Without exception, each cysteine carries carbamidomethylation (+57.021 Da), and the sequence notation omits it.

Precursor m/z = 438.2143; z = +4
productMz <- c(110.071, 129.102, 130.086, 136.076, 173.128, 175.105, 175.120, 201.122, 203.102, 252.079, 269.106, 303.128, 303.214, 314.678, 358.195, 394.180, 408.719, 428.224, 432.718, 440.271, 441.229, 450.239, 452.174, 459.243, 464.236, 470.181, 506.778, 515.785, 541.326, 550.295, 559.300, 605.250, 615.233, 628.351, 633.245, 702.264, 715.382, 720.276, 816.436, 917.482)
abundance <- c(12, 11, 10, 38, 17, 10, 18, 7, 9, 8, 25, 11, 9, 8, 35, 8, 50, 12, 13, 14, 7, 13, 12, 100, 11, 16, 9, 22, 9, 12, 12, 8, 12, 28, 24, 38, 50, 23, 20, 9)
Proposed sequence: MHGGSYSLTTSSTHKR
Estimated confidence: 99%
Formula: C72H116N24O25S | Bonds covered: 11 of 15 | Precursor neutral mass: 1748.828 Da | Residues whose order the peaks leave open: M1-H2, G3-S5, S12-T13
Peak labels: 110.071 = imm(H); 136.076 = imm(Y); 173.128 = SL-CO internal; 175.120 = y1; 201.122 = SL internal; 203.102 = TT internal; 269.106 = b2; 303.214 = y2; 314.678 = y5++; 358.195 = y6++; 408.719 = y7++; 440.271 = y3; 450.239 = y8-H2O++; 452.174 = b5-H2O; 459.243 = y8++; 470.181 = b5; 506.778 = y9-H2O++; 515.785 = y9++; 550.295 = y10-H2O++; 559.300 = y10++; 605.250 = a6; 615.233 = b6-H2O; 628.351 = y5; 633.245 = b6; 702.264 = b7-H2O; 715.382 = y6; 720.276 = b7; 816.436 = y7; 917.482 = y8

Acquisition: The biological source of the sample is Homo sapiens. Tandem mass spectra were obtained by HCD.